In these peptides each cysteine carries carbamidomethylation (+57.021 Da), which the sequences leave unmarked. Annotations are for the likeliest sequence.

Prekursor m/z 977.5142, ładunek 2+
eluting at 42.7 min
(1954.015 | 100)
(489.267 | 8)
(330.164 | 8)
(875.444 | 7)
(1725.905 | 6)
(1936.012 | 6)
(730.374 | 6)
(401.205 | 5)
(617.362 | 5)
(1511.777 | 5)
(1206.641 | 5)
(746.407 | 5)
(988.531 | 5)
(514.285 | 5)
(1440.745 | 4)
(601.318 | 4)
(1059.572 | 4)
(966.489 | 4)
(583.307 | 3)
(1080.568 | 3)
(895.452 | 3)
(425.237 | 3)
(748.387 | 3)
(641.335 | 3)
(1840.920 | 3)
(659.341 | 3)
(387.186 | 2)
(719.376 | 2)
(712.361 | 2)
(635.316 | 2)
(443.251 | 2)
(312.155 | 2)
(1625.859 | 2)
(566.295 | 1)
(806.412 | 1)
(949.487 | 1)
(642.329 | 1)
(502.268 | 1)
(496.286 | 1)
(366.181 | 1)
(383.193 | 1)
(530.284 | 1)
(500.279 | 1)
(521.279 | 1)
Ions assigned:
mz,ion
489.267,y5
617.362,y6
746.407,y7
875.444,y8
988.531,y9
1059.572,y10
530.284,y10(2+)
1206.641,y11
1440.745,y13
1511.777,y14
1725.905,y16
1840.920,y17
330.164,b3
443.251,b4
514.285,b5
601.318,b6
748.387,b7
895.452,b8
966.489,b9
521.279,y10-18(2+)
712.361,y13-17(2+)
312.155,b3-18
425.237,b4-18
496.286,b5-18
583.307,b6-18
730.374,b7-18
1954.015,parent
366.181,FFA internal
387.186,EEK internal
401.205,DTLA internal
Match: LDTLASFFAIEEKPTGSK - 99%
Theoretical neutral mass: 1953.0095 Da | Mass error: +2.2 ppm | Share of listed intensity explained: 88% | Bond coverage: 13 of 17 | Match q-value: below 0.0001 | From protein: Glycine--tRNA ligase beta subunit (glyS, A0A0H3C804) | Observed mass: 1953.014 Da

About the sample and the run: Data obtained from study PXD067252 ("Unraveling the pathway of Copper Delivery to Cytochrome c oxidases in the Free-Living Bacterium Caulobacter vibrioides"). Derived from Caulobacter vibrioides NA1000. Peptides were produced with trypsin as the protease. Note that the instrument was timsTOF Pro.